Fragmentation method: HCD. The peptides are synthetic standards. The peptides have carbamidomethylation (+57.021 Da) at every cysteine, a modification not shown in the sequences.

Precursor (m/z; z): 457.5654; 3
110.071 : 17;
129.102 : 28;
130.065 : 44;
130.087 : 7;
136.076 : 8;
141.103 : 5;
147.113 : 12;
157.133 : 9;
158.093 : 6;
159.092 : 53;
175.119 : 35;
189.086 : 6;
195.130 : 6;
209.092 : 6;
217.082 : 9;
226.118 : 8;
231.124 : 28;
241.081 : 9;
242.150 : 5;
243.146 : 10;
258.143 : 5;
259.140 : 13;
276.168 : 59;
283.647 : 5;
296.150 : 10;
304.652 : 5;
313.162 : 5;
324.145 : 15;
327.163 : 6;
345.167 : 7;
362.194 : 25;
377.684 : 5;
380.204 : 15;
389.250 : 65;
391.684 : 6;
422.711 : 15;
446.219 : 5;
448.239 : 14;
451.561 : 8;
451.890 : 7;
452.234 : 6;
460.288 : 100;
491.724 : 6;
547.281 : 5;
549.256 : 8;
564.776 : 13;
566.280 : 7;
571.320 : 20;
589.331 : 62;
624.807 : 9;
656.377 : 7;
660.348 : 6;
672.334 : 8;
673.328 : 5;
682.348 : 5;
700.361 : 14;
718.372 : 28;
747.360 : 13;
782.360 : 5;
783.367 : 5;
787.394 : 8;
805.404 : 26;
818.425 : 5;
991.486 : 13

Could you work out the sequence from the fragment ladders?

Precursor: m/z 457.5654; charge: 3+; neutral mass: 1369.674 Da.

With water plus a proton (19.018) as the starting point, the y ladder from the C-terminus reads:
y1 175.119: +156.101 = R
y2 276.168: +101.049 = T
y3 389.250: +113.082 = L/I
y4 460.288: +71.038 = A
y5 589.331: +129.043 = E
y6 718.372: +129.041 = E
y7 805.404: +87.032 = S
y8 991.486: +186.082 = W
Remaining mass between the last y ion and MH+: 379.20 = unidentified residues

The b series is read from the N-terminus and starts from a proton (1.007):
b2 243.146: +242.139 = a gap that may be E + L/I, or K + N (this step gives no order)
b3 380.204: +137.058 = H
b4 566.280: +186.076 = W
b6 782.360: +216.080 = a gap that may be D + T, or E + S (this step gives no order)

The steps fix [242.139]HWSEEALTR, where a mass stands for residues that they leave open. L is written for L/I.

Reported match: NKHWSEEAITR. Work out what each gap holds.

242.139 = NK (calculated 242.138)
The whole peptide comes to 1369.674 Da, against 1369.674 measured.

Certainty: almost certain
Ion assignments: 110.071 [imm H] | 158.093 [y1-NH3] | 159.092 [imm W] | 175.119 [y1] | 189.086 [int SE-CO] | 195.130 [y3++] | 217.082 [int SE] | 226.118 [b2-NH3] | 243.146 [b2] | 259.140 [y2-NH3] | 276.168 [y2] | 283.647 [b4++] | 296.150 [int HW-CO] | 324.145 [int HW] | 327.163 [b5++] | 362.194 [b3-H2O] | 380.204 [b3] | 389.250 [y3] | 391.684 [b6++] | 451.561 [p-H2O+++] | 451.890 [p-NH3+++] | 460.288 [y4] | 491.724 [b8++] | 549.256 [b4-NH3] | 564.776 [y9++] | 566.280 [b4] | 571.320 [y5-H2O] | 589.331 [y5] | 700.361 [y6-H2O] | 718.372 [y6] | 782.360 [b6] | 783.367 [b6 13C] | 787.394 [y7-H2O] | 805.404 [y7] | 991.486 [y8]